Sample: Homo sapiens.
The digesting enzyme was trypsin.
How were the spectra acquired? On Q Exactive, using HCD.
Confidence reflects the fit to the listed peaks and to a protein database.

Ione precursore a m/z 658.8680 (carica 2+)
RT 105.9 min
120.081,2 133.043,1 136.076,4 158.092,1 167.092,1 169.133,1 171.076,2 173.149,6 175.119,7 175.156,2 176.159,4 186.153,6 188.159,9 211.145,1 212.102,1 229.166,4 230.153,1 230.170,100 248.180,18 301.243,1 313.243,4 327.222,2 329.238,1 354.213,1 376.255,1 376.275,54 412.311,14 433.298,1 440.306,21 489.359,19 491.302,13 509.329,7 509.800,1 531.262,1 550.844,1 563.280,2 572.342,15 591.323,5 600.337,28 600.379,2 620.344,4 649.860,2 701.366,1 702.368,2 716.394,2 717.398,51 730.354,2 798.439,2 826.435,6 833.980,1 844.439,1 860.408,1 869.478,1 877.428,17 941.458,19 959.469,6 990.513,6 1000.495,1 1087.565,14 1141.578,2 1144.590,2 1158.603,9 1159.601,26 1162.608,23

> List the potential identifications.
(tmt)-PLC(cam)PEDK(tmt)
Match confidence: 0.99

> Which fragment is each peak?
230.170 intact tag, 376.275 y(1), 717.398 y(4), 600.337 b(3), 440.306 b(2), 941.458 b(6), 877.428 y(5), 572.342 a(3), 412.311 a(2), 491.302 y(2), 826.435 b(5), 990.513 y(6), 620.344 y(3), 327.222 b(1), 649.860 precursor-H2O^2, 798.439 a(5), 860.408 y(5)-NH3, 133.043 C(cam) immonium

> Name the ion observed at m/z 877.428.
m/z 877.428: y(5), the last 5 residues (CPEDK), charge 1+.

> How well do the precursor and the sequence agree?
Expected m/z 658.8679; deviation +0.2 ppm.

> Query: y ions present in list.
y1, y2, y3, y4, y5 and y6.

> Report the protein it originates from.
FHF complex subunit HOOK interacting protein 2A (FHIP2A, Q5W0V3), residues 505 to 511.